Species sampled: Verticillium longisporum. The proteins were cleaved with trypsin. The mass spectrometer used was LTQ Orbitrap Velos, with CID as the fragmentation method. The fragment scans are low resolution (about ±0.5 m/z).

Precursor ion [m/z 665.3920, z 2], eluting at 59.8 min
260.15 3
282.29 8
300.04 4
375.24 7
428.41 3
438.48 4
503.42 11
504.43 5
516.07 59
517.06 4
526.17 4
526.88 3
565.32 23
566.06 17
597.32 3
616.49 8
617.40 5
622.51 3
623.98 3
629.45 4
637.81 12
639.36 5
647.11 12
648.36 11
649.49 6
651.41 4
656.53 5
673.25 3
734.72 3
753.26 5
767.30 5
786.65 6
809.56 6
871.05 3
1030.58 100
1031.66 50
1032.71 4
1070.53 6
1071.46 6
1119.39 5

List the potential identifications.
LSVPFLGLGADLK
Estimated confidence: very strong, 99%
Could also be: none

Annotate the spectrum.
- 1030.58: y10
- 516.07: y10^2+
- 1031.66: y10 isotope
- 565.32: y11^2+
- 503.42: y5
- 282.29: b3-H2O
- 616.49: y6
- 375.24: y3
- 1070.53: b11
- 809.56: b8-H2O
- 786.65: y8
- 639.36: b6-H2O
- 504.43: y5 isotope
- 629.45: a6
- 428.41: y4-H2O
- 260.15: y2